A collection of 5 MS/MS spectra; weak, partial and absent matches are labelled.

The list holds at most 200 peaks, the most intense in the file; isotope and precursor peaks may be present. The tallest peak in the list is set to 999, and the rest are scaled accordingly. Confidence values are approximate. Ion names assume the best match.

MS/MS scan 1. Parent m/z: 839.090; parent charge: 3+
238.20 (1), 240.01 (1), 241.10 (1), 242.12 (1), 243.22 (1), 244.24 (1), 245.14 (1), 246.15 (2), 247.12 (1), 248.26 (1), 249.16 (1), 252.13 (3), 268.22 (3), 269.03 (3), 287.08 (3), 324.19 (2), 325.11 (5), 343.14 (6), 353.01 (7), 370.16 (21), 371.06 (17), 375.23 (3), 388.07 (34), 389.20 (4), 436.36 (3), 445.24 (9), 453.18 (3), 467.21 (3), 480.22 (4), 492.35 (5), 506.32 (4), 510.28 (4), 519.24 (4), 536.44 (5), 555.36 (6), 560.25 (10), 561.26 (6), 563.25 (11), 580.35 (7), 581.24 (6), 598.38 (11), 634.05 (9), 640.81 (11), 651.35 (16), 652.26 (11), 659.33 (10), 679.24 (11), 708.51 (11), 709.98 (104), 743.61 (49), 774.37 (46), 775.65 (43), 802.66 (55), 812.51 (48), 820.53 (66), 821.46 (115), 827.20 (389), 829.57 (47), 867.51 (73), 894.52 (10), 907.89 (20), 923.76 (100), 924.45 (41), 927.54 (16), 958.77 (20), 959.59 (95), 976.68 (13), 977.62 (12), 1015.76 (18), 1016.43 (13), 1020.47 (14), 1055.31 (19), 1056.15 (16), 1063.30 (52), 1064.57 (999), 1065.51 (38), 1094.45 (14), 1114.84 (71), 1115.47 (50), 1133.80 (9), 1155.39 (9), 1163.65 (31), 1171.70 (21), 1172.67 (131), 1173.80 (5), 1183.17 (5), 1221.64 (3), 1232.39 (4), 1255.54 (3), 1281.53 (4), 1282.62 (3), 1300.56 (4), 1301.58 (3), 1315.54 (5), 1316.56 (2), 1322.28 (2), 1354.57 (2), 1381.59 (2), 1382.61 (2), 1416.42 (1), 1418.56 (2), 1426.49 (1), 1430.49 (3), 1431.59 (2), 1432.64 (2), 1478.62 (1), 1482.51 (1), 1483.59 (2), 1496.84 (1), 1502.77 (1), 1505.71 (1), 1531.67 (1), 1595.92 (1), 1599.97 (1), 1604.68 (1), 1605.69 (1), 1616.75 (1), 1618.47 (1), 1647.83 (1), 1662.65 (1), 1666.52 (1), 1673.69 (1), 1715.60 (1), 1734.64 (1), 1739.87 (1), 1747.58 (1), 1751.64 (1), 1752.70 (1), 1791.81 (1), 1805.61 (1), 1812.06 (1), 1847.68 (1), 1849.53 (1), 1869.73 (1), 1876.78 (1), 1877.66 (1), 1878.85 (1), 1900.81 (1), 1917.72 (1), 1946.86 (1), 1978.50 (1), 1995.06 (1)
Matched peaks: 867.51 y15++, 923.76 y16++ +L, 959.59 y17++ +A, 1064.57 y19++ +PL, 709.98 y19+++, 1115.47 y20++ +T, 1172.67 y21++ +D, 388.07 b4, 1163.65 y21-H2O++, 370.16 b4-H2O, 389.20 b4 13C
Putative peptide: GNDTPLALESTNTEK[+4.0251]ETSLEETK[+4.0251]
Confidence: 99%
Next best: none found
Share of listed intensity explained: 51%
Bond coverage: 6 of 22
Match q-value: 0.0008
Taxon: Homo sapiens

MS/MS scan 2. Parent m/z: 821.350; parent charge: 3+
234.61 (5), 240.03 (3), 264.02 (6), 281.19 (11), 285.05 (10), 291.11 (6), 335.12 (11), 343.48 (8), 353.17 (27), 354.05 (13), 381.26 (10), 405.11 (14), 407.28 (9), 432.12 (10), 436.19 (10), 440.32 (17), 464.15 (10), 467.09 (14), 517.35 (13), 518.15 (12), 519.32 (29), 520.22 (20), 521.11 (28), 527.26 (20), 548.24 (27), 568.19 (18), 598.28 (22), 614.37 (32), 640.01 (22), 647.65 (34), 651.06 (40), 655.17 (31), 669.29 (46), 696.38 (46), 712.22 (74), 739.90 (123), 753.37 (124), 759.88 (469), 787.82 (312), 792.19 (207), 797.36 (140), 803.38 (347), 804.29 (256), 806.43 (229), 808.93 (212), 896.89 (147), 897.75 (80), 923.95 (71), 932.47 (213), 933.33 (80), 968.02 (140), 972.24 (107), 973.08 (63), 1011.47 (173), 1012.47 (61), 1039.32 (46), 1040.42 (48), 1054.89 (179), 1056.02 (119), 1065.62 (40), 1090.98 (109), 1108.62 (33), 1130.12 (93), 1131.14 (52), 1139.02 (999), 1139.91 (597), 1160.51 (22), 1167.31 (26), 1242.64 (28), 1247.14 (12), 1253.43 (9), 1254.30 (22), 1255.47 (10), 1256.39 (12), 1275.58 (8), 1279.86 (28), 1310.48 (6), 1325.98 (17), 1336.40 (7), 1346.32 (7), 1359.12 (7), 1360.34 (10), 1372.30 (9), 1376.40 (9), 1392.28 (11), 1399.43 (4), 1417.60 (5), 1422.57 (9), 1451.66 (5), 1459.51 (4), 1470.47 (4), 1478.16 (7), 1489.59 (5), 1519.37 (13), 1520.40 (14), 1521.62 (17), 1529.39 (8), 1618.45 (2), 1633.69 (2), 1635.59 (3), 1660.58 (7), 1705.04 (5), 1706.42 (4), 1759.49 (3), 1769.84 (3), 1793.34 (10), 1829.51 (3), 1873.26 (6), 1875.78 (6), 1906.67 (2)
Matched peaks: 519.32 y4, 1039.32 y10, 1167.31 y11 +Q, 1254.30 y12 +S, 696.38 y13++ +H, 896.89 y17++, 932.47 y18++ +A, 968.02 y19++ +A, 1011.47 y20++ +S, 1054.89 y21++ +S, 1139.02 y23++ +PA, 759.88 y23+++, 792.19 y24+++ +P, 353.17 b4, 527.26 b6 +SS, 598.28 b7 +A, 669.29 b8 +A, 647.65 b14++, 712.22 b15++ +Q, 972.24 b21++, 808.93 y15-H2O++, 1130.12 y23-H2O++, 1255.47 y12 13C
Putative peptide: SPPASSAASADQHSQSGSSSDNTER isolated at M+1
Confidence: 75%
Next best: something unlisted (confidence 25%)

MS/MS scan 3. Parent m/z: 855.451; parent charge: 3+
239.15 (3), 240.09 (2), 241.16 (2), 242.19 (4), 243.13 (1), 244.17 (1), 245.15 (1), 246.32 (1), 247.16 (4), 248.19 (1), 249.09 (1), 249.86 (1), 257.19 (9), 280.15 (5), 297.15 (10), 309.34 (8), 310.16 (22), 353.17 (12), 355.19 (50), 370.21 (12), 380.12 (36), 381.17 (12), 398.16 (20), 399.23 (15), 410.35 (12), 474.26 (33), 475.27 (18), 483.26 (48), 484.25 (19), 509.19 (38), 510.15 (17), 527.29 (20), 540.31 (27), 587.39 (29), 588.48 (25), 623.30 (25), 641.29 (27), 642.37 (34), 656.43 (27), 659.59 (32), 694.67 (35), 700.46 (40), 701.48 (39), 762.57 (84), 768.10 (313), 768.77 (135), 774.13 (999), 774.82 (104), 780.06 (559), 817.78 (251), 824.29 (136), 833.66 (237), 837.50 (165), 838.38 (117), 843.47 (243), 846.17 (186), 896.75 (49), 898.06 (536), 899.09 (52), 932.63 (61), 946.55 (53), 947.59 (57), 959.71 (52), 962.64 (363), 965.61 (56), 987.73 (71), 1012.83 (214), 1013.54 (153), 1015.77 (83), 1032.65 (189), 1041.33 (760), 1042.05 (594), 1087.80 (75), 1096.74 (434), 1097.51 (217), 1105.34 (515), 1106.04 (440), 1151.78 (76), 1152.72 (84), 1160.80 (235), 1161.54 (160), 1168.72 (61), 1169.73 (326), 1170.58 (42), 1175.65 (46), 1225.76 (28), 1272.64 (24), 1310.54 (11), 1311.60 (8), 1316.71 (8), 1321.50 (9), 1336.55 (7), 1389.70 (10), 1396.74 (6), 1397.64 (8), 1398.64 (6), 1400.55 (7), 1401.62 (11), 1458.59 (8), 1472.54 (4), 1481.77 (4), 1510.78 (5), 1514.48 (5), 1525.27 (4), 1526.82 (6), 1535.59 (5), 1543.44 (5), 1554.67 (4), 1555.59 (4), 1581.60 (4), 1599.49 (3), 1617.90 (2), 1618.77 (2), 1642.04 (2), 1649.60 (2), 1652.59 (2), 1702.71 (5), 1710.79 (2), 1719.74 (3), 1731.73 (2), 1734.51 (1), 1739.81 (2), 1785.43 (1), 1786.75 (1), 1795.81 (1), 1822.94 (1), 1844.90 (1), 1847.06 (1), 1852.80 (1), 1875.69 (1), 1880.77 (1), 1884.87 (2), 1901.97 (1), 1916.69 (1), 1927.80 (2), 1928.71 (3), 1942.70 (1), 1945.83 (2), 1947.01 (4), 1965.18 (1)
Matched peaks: 310.16 y2 +ER[+6.0201], 898.06 y15++, 962.64 y16++ +E, 1012.83 y17++ +T, 1041.33 y18++ +G, 1105.34 y19++ +Q, 1169.73 y20++ +Q, 780.06 y20+++, 817.78 y21+++ +L, 355.19 b3 +ILQ, 483.26 b4 +Q, 540.31 b5 +G, 641.29 b6 +T, 774.82 b14++, 1096.74 y19-H2O++, 1160.80 y20-H2O++, 623.30 b6-H2O, 824.29 y14++ or b15++, 1032.65 b9 or y18-H2O++, 484.25 b4 13C
Putative peptide: ILQQGTEFDTLAETVLADR[+6.0201]FER[+6.0201]
Confidence: 99%
Next best: none found
Share of listed intensity explained: 46%
Bond coverage: 9 of 21
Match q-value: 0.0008
Taxon: Homo sapiens

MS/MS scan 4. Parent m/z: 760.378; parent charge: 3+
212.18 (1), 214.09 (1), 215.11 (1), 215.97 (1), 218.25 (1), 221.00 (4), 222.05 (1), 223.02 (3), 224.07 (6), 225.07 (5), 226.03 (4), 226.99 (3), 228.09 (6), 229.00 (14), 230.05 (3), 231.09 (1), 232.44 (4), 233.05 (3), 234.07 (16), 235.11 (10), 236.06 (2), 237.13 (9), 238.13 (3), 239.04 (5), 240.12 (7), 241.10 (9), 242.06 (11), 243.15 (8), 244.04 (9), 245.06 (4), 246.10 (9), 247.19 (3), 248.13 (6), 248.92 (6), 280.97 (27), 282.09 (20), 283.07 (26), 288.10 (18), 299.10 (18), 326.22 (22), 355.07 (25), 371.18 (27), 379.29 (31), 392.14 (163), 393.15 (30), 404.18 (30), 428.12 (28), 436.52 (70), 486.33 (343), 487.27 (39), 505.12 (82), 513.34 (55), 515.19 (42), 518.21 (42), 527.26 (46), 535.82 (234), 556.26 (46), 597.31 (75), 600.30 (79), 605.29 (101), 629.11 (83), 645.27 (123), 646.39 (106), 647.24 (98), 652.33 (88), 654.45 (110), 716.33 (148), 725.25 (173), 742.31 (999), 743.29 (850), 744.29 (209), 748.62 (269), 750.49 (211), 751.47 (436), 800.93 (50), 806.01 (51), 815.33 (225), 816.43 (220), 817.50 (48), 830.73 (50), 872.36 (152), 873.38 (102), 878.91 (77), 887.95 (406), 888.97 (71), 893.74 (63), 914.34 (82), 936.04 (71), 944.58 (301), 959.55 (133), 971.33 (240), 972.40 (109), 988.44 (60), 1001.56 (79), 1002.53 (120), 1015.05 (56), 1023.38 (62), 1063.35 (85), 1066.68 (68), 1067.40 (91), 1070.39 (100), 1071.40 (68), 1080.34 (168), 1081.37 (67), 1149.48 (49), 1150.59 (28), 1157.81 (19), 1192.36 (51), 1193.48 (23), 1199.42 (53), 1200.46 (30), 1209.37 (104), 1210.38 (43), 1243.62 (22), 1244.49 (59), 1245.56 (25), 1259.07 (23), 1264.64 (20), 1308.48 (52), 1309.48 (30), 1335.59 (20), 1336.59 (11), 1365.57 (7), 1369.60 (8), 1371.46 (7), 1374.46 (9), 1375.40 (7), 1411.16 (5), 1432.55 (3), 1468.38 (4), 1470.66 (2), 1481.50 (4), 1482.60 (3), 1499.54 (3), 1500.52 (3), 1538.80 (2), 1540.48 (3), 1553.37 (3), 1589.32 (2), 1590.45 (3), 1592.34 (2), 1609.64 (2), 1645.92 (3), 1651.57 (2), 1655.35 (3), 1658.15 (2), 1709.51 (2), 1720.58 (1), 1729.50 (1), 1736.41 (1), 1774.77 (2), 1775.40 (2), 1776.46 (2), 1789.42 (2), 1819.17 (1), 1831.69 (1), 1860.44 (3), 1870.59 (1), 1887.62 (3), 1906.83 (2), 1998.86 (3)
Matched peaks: 600.30 y4, 914.34 y8, 971.33 y9 +G, 486.33 y9++, 887.95 y19++, 944.58 y21++ +GG, 505.12 b5, 1308.48 b15, 936.04 y21-H2O++, 605.29 a7, 972.40 y9 13C, 1309.48 b15 13C
Putative peptide: M[+15.9949]GWGGGAAEAR[+6.0201]AGGGGGGSLER[+6.0201]QR[+6.0201]
Confidence: 40%
Next best: something unlisted (confidence 60%)

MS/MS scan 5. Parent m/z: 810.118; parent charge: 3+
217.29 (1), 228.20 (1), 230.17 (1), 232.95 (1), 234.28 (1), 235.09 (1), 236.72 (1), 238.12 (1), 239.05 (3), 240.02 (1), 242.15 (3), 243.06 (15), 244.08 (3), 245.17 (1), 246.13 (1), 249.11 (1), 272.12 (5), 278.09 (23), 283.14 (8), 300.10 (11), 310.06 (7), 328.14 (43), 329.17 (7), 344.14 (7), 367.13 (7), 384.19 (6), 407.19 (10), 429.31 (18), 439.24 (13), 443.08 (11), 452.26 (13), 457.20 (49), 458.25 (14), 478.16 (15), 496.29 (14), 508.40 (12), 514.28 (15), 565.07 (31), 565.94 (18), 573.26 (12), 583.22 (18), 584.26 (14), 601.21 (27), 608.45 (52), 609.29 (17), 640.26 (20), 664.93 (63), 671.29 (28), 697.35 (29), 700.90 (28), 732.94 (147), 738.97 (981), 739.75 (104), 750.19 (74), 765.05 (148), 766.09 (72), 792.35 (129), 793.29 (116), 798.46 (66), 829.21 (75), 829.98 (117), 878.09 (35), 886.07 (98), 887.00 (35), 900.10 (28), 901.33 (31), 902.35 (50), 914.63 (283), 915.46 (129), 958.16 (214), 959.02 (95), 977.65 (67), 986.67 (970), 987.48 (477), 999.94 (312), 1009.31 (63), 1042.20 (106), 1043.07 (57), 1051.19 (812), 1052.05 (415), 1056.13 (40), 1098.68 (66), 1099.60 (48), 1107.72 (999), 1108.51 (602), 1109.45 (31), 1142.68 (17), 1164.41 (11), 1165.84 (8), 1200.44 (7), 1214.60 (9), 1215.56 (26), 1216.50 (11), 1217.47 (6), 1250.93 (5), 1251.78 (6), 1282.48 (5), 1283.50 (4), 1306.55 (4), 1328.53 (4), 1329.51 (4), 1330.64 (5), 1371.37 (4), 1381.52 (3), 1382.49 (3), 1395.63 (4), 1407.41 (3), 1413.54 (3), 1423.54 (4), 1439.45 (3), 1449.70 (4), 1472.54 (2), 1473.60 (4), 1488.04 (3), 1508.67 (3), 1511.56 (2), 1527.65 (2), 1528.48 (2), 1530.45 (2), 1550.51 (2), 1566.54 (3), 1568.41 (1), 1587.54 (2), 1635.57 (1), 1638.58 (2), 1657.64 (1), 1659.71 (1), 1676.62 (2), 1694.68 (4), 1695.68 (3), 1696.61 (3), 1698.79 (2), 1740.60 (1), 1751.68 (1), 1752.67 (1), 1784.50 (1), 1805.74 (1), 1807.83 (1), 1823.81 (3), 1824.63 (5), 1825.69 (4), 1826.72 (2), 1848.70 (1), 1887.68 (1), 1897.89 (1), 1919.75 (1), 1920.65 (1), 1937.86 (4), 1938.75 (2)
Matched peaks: 278.09 y2 +PR[+6.0201], 902.35 y8, 565.07 y10++ +II, 1215.56 y11 +S, 608.45 y11++, 664.93 y12++ +I, 765.05 y14++ +SI, 886.07 y16++ +LE, 914.63 y17++ +G, 958.16 y18++ +S, 986.67 y19++ +G, 1051.19 y20++ +E, 1107.72 y21++ +L, 738.97 y21+++, 328.14 b3 +TLL, 457.20 b4 +E, 601.21 b6 +GS, 977.65 y19-H2O++, 1042.20 y20-H2O++, 1098.68 y21-H2O++, 732.94 y21-H2O+++, 458.25 b4 13C, 1216.50 y11 13C
Putative peptide: TLLEGSGLESIISIIHSSLAEPR[+6.0201]
Confidence: 99%
Next best: none found
Share of listed intensity explained: 58%
Bond coverage: 12 of 22
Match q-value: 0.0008
Taxon: Homo sapiens

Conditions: Source organism: Homo sapiens. SILAC-labelled 293T cells transfected with tagged constructs; streptavidin affinity purification; pooled samples on SDS-PAGE, in-gel trypsin digestion; nanoLC C18 reversed phase, Orbitrap Velos Pro, data-dependent Top20 CID. Enzyme used for proteolysis: trypsin. Spectra were acquired on LTQ Orbitrap Velos. Fragment masses are of low resolution, good to about 0.5 m/z.